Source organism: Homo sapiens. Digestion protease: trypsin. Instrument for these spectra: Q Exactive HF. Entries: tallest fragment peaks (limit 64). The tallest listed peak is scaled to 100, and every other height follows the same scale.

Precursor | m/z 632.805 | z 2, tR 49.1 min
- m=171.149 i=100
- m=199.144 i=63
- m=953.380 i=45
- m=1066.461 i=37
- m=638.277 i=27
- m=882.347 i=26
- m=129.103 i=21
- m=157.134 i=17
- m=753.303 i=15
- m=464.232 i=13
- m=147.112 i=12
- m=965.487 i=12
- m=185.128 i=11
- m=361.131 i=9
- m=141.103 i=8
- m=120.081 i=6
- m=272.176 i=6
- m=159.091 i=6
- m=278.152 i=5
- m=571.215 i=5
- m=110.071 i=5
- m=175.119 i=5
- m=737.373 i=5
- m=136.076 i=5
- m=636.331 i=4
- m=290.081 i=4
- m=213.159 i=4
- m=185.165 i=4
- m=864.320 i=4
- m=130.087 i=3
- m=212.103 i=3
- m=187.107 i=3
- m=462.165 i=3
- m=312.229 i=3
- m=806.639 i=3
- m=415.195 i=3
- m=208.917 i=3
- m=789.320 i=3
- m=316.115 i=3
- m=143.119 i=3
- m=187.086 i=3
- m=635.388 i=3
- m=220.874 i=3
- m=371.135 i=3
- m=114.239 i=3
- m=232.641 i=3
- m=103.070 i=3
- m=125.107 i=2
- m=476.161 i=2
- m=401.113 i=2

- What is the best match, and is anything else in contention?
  {"VVLAEDC[+71.0371]WMK": "probable, 90%"}

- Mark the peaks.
  y1 +K = 147.112; y2 +M = 278.152; y3 +W = 464.232; y4 +C[+71.0371] = 638.277; y5 +D = 753.303; y6 +E = 882.347; y7 +A = 953.380; y8 +L = 1066.461; b2 +VV = 199.144; b3 +L = 312.229; y1-18 = 129.103; y1-17 = 130.087; a2 = 171.149; int LA-28 = 157.134; int LA = 185.128; int VL-28 = 185.165; int VL = 213.159; int DC[+71.0371] = 290.081; int AED = 316.115; int C[+71.0371]W = 361.131; int DC[+71.0371]W = 476.161; immonium W = 159.091